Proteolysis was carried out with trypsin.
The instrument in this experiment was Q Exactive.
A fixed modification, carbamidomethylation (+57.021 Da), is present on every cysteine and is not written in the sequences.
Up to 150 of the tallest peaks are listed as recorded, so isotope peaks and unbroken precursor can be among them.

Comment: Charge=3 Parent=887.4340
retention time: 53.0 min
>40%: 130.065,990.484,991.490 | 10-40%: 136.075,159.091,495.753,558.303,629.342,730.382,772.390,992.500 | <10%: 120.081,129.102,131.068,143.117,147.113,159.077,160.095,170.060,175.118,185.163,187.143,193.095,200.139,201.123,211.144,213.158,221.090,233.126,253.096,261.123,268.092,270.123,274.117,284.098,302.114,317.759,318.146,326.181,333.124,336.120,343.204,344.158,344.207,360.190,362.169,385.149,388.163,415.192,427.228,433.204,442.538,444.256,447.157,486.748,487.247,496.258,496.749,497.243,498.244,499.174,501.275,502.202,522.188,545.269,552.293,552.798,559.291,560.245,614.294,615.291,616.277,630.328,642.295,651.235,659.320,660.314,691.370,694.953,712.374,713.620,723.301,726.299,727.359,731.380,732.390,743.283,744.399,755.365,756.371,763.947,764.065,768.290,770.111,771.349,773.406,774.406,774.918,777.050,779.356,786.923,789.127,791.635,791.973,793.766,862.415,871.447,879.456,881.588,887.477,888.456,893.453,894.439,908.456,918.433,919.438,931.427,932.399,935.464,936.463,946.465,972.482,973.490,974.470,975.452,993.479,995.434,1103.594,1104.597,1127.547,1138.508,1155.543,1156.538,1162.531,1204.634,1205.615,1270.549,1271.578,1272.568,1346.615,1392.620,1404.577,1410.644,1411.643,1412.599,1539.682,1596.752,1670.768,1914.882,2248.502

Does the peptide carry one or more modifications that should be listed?
Reportable modification: yes; oxidation on M3.

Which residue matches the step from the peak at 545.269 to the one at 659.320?
Difference 114.051, in line with asparagine (N) (residue mass 114.043).

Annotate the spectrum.
175.118 [y1 +R], 343.204 [y3 +PA], 444.256 [y4 +T], 501.275 [y5 +G], 558.303 [y6 +G], 629.342 [y7 +A], 730.382 [y8 +T], 893.453 [y9 +Y], 990.484 [y10 +P], 495.753 [y10²⁺], 1103.594 [y11 +L], 552.293 [y11²⁺], 1204.634 [y12 +T], 213.158 [b2 +IV], 360.190 [b3 +M[+15.9949]], 545.269 [b5 +GQ], 659.320 [b6 +N], 772.390 [b7 +L], 935.464 [b8 +Y], 1155.543 [b10 +GY], 1270.549 [b11 +D], 1670.768 [b14 +WTL], 326.181 [y3-NH3], 427.228 [y4-NH3], 712.374 [y8-H2O], 972.482 [y10-H2O], 486.748 [y10-H2O²⁺], 642.295 [b6-NH3], 755.365 [b7-NH3], 918.433 [b8-NH3], 974.470 [b9-H2O], 975.452 [b9-NH3], 1138.508 [b10-NH3], 1539.682 [b13-H2O], 185.163 [a2], 744.399 [a7], 1127.547 [a10], 159.077 [int GT], 193.095 [int YG-CO], 211.144 [int LP], 221.090 [int YG], 233.126 [int PY-CO], 261.123 [int PY], 274.117 [int DW-CO], 302.114 [int DW], 333.124 [int M[+15.9949]GQ], 336.120 [int GYD], 344.158 [int PYT-H2O], 362.169 [int PYT], 433.204 [int PYTA], 136.075 [imm. Y], 159.091 [imm. W], 160.095 [imm. W 13C], 344.207 [y3 13C], 487.247 [y10-H2O²⁺ 13C], 496.258 [y10²⁺ 13C], 552.798 [y11²⁺ 13C], 731.380 [y8 13C], 756.371 [b7-NH3 13C], 919.438 [b8-NH3 13C], 936.463 [b8 13C], 973.490 [y10-H2O 13C], 991.490 [y10 13C], 992.500 [y10 13C2], 1104.597 [y11 13C], 1156.538 [b10 13C]

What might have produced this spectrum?
IVM[+15.9949]GQNLYGYDWTLPYTAGGTPAR, high, 99%

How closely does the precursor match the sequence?
The calculated m/z equals 887.4320; accordingly, the error equals +2.3 ppm.

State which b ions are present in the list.
b2, b3, b5, b6, b7, b8, b10, b11 and b14.

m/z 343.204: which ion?
m/z 343.204, ion y3, the last 3 residues (PAR), charge 1+.

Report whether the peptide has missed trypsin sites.
No missed cleavages.